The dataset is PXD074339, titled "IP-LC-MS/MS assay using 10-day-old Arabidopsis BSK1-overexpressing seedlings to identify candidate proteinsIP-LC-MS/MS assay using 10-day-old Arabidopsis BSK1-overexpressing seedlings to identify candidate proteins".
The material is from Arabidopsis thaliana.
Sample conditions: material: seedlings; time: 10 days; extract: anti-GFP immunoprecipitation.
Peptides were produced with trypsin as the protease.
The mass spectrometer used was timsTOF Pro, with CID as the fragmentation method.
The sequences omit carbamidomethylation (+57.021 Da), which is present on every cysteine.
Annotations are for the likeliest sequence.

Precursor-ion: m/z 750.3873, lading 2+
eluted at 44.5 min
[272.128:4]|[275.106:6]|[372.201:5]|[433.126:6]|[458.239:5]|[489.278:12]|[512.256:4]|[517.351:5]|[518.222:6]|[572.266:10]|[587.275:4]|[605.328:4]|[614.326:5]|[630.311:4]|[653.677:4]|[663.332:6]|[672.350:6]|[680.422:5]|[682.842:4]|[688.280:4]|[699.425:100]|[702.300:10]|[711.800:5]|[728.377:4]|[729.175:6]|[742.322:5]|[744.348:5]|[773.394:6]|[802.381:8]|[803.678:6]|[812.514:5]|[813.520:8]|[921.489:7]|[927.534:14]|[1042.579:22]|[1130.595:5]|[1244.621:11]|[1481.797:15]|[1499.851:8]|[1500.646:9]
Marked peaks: 489.28 (y_4), 699.43 (y_6), 812.51 (y_7), 927.53 (y_8), 1042.58 (y_9), 1244.62 (y_11), 672.35 (y_12^2+), 688.28 (b_7), 663.33 (y_12-18^2+), 433.13 (internal-DSDD)
Match: GVVDSDDLPLNISR
Confidence: very likely
PTMs: none; Monoisotopic mass: 1498.7627 Da; Precursor mass error: -1.8 ppm; Explained intensity: 51%; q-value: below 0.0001; Measured neutral mass: 1498.760 Da; Stretches of unproven order: G1-V2, D4-S5, P9-L10, N11-R14